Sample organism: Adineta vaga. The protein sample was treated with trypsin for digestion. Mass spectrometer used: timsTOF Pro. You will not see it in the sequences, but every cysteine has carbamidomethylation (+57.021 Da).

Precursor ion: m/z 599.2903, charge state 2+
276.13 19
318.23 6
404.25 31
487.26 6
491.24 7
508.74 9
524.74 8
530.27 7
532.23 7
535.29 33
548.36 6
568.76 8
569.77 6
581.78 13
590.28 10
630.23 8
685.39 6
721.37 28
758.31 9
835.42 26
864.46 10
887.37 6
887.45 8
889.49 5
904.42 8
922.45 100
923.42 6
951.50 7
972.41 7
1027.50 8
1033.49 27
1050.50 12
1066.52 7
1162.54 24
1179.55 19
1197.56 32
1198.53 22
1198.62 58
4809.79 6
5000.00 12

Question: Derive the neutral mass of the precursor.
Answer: Computed: 1196.566 Da. Method: (m/z − 1.00728) × 2.

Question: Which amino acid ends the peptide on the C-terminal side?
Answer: Lysine (K).

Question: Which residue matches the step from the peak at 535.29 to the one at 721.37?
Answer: Taking the difference yields 186.08, in agreement with tryptophan (W), residue mass 186.08.

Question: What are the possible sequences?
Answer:
  FQSNWMSGLK	0.99

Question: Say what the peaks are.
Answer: 404.25 is y4, 535.29 is y5, 721.37 is y6, 835.42 is y7, 922.45 is y8, 1050.50 is y9, 276.13 is b2, 904.42 is y8-H2O, 1033.49 is y9-NH3, 590.28 is precursor-H2O^2

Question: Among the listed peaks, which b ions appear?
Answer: b2.

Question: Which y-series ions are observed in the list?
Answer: y4, y5, y6, y7, y8 and y9.

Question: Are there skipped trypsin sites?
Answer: There are none.

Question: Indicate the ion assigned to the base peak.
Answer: At m/z 922.45 the ion is y8, which denotes the last 8 residues (SNWMSGLK), charge 1+.